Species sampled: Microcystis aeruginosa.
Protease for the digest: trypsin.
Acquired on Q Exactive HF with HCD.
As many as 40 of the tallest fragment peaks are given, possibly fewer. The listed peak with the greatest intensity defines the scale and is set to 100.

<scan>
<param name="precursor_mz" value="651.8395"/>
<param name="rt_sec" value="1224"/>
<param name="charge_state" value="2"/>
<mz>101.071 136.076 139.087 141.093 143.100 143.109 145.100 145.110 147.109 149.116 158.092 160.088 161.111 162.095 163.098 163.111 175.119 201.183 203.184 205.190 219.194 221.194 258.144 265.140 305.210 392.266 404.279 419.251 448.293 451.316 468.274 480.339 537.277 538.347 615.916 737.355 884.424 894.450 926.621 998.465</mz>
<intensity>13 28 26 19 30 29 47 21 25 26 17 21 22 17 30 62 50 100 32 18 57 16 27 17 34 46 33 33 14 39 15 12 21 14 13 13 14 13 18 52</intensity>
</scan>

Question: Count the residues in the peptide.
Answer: Residue count: 8.

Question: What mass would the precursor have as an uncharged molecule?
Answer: The m/z less the proton mass (1.00728), all multiplied by 2, is 1301.664 Da.

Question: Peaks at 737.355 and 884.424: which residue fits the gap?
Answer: The spacing comes out at 147.069. That corresponds to phenylalanine (F), residue mass 147.068.

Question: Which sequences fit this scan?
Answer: (itraq8)-NFAEQYAR
Match probability: 0.99

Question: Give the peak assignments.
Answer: y1+ = 175.119, intact tag = 305.210, b1+ = 419.251, imm. Y = 136.076, y4+ = 537.277, y1-NH3+ = 158.092, y7+ = 884.424, y6+ = 737.355, imm. Q = 101.071, b5+ = 894.450

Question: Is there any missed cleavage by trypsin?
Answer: There are none.

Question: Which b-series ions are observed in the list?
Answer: b1 and b5.